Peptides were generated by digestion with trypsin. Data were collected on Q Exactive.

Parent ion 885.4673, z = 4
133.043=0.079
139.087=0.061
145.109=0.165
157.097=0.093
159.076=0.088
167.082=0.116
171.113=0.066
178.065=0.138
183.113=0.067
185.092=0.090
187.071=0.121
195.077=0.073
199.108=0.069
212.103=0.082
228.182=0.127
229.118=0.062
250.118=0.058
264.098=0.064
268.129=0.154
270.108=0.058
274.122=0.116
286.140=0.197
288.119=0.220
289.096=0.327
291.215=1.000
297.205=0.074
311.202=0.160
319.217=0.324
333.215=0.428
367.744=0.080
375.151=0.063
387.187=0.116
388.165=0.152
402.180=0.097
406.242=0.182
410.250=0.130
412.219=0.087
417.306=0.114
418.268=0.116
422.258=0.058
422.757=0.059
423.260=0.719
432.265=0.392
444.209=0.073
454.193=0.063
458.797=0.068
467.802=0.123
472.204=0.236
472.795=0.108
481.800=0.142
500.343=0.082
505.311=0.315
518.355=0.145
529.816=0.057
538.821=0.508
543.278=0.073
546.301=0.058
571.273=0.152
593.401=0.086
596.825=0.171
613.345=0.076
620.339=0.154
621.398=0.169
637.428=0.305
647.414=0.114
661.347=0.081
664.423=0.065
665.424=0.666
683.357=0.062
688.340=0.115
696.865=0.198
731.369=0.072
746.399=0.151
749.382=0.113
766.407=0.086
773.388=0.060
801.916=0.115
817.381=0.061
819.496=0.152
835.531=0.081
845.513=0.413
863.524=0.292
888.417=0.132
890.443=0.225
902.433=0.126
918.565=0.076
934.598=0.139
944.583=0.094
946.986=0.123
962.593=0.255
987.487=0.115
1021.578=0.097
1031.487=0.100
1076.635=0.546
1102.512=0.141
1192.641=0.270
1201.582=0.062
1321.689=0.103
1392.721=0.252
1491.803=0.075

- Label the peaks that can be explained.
  y1 +K(itraq4) = 291.215, y2 +D = 406.242, y3 +V = 505.311, y4 +D = 620.339, y5 +E = 749.382, y6 +K(itraq4) = 1021.578, y8 +GN = 1192.641, y8++ = 596.825, y9 +E = 1321.689, y9++ = 661.347, y10 +A = 1392.721, y10++ = 696.865, y11 +V = 1491.803, y11++ = 746.399, y13++ +C(cam)Q = 890.443, y14++ +I = 946.986, b1 +(itraq4)-K(itraq4) = 417.306, b2 +T = 518.355, b3 +F = 665.424, b3++ = 333.215, b5 +PT = 863.524, b5++ = 432.265, b6 +V = 962.593, b6++ = 481.800, b7 +N = 1076.635, b7++ = 538.821, y5-H2O = 731.369, y12-NH3++ = 801.916, b2-H2O = 500.343, b3-H2O = 647.414, b5-H2O = 845.513, b5-H2O++ = 423.260, b6-H2O = 944.583, b6-H2O++ = 472.795, b7-H2O++ = 529.816, a3 = 637.428, a5 = 835.531, a6 = 934.598, int(PS-CO) = 157.097, int(TG) = 159.076, int(PS-H2O) = 167.082, int(VA) = 171.113, int(PS) = 185.092, int(GE) = 187.071, int(PT) = 199.108, int(NP) = 212.103, int(EV) = 229.118, int(PST-H2O) = 268.129, int(TGE-H2O) = 270.108, int(IC(cam)) = 274.122, int(PST) = 286.140, int(TGE) = 288.119, int(C(cam)Q) = 289.096, int(STGE) = 375.151, int(TGEV) = 387.187, int(C(cam)QV) = 388.165, int(IC(cam)Q) = 402.180, int(PTVN) = 412.219, int(PSTGE) = 472.204, int(PSTGEV) = 571.273, imm(C(cam)) = 133.043, cleaved tag = 145.109

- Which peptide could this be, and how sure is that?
  (itraq4)-K(itraq4)TFPTVNPSTGEVIC(cam)QVAEGNK(itraq4)EDVDK(itraq4)
Conf.: firm, 99%

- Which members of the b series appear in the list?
  b1, b2, b3, b5, b6 and b7.

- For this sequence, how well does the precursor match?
  Against the calculated m/z of 885.4691, the error is -2.0 ppm.

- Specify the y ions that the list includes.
  y1, y2, y3, y4, y5, y6, y8, y9, y10, y11, y13 and y14.